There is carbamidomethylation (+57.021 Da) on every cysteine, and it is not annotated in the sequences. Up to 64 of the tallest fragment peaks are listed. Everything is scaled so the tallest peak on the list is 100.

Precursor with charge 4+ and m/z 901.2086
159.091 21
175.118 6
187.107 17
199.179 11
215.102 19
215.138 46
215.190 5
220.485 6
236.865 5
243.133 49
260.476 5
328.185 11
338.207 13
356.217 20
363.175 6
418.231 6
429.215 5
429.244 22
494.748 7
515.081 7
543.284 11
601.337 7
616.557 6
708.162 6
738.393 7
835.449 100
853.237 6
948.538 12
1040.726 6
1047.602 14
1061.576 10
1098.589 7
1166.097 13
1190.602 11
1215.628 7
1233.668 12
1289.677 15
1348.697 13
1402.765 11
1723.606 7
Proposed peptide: ELILWDGSCVVHEAFSLDKLVEIYNKNPNAK (prob. 90%)
PTMs: only the fixed ones
Elemental formula: C163H253N41O49S
Precursor mass error: -6.5 ppm
Cleavages seen: 8 of 30
Protein: Quinolinate synthase (nadA, A5FCK1)
Position in protein: 164-194
Protein's organism: Flavobacterium johnsoniae
Observed mass: 3600.805 Da
Annotated peaks: 243.133 (b2), 215.138 (a2), 429.244 (y4), 159.091 (immonium W), 356.217 (b3), 1289.677 (y11), 338.207 (b3-H2O), 1402.765 (y12), 1190.602 (y10), 543.284 (y5), 1061.576 (y9)

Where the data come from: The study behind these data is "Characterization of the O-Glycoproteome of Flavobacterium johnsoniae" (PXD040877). The sample was obtained from Flavobacterium johnsoniae UW101. The sample: strain: UW101; material: soluble fraction; extract: SDS-PAGE gel bands, trypsin digest. Digestion: trypsin. Tandem mass spectra were obtained on Orbitrap Fusion Lumos.